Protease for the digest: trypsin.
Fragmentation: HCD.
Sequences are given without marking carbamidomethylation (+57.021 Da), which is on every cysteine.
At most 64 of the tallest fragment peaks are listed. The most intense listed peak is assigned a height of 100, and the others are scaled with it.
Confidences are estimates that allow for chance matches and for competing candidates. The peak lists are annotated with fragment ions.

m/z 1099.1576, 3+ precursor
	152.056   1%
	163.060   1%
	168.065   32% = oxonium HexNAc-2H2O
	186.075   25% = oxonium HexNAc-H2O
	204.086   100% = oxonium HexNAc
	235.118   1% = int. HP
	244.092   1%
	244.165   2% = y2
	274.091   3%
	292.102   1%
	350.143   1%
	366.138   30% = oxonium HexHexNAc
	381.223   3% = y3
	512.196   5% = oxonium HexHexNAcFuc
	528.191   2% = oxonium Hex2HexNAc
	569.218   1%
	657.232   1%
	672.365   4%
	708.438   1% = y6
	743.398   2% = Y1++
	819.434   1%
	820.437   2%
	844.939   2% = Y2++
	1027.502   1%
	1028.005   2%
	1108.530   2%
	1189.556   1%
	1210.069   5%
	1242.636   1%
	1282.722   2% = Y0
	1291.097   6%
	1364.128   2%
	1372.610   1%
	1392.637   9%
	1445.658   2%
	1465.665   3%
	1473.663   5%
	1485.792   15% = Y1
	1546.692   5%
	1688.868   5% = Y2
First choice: AEFNITLIHPK plus an N-glycan near 2013 Da; its composition is open
Confidence: good
Precursor neutral mass: 3294.451 Da